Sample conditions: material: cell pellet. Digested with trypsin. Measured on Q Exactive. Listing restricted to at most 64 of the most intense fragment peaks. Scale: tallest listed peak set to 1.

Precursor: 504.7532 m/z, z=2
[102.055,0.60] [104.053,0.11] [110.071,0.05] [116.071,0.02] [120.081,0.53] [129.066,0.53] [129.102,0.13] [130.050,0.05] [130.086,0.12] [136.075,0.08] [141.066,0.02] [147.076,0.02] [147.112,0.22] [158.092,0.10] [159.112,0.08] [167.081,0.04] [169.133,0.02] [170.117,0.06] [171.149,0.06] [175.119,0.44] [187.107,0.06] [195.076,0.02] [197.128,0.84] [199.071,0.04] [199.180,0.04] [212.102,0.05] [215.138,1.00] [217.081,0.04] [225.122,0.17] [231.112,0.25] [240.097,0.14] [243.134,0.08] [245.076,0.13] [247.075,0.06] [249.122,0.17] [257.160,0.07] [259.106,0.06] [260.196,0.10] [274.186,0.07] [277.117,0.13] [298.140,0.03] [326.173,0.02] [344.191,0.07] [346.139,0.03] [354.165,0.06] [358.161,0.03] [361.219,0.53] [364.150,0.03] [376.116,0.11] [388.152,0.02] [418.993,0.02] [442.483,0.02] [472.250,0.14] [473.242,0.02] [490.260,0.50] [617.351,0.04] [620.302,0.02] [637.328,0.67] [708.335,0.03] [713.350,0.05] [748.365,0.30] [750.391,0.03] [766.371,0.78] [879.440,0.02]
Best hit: EIEFESVR (firm, 99%)
Modified residues: none
Calculated monoisotopic mass: 1007.4924 Da
Share of listed intensity explained: 65%
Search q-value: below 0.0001
Protein match: V-type ATP synthase subunit I (HMPREF9195_00226, A0AA87TFG3)
Neutral mass: 1007.492 Da
Ion assignments:
a1: 102.055
immonium F: 120.081
y1-NH3: 158.092
internal SV-CO: 159.112
y1: 175.119
internal SV: 187.107
internal ES-H2O: 199.071
a2: 215.138
internal ES: 217.081
b2-H2O: 225.122
b2: 243.134
internal EF-CO: 249.122
y2-NH3: 257.160
internal EF-H2O: 259.106
y2: 274.186
internal EF: 277.117
y3-NH3: 344.191
internal FES-H2O: 346.139
b3-H2O: 354.165
y3: 361.219
internal FES: 364.150
y4-H2O: 472.250
y4: 490.260
y5-NH3: 620.302
y5: 637.328
y6-H2O: 748.365
y6: 766.371